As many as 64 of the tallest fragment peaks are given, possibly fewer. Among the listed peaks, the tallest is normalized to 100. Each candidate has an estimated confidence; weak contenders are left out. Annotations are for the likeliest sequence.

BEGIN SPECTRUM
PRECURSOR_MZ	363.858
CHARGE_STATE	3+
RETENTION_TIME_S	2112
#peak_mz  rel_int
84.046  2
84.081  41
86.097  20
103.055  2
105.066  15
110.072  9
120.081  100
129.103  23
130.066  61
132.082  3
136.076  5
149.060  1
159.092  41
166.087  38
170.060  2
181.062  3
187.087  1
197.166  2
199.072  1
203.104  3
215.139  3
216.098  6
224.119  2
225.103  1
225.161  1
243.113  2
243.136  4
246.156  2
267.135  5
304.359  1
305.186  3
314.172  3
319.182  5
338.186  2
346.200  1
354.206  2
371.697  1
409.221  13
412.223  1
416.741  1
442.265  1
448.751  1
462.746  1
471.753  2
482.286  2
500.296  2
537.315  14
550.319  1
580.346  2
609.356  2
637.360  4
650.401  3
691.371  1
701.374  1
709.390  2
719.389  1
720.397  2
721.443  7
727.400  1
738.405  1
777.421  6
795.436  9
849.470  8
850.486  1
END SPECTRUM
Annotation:
| m/z | ion |
|---|---|
| 120.08 | F immonium |
| 84.08 | K-NH3 immonium |
| 159.09 | W immonium |
| 166.09 | y1 |
| 110.07 | H immonium |
| 216.10 | b2 |
| 319.18 | b5^2+ |
| 267.14 | y2 |
| 637.36 | b5 |
| 482.29 | b4-H2O |
| 84.05 | Q-NH3 immonium |
| 609.36 | a5 |
| 500.30 | b4 |
| 462.75 | b7^2+ |
| 412.22 | b6^2+ |
| 199.07 | b2-NH3 |
Proposed peptide: SQKRHWTF [confident, 98%]
Molecular formula: C50H72N16O12; Monoisotopic mass: 1088.5516 Da; Intensity explained: 51%; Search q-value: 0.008; From protein: Cyclin-H (CCNH, P51946); Species: Homo sapiens; Residues whose order the peaks leave open: S1-Q2, K3-R4

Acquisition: Sample: Homo sapiens. The sample: extract: MHC class I immunoprecipitated peptides. The spectra come from peptides that were not subjected to protease digestion. Acquisition was done on orbitrap.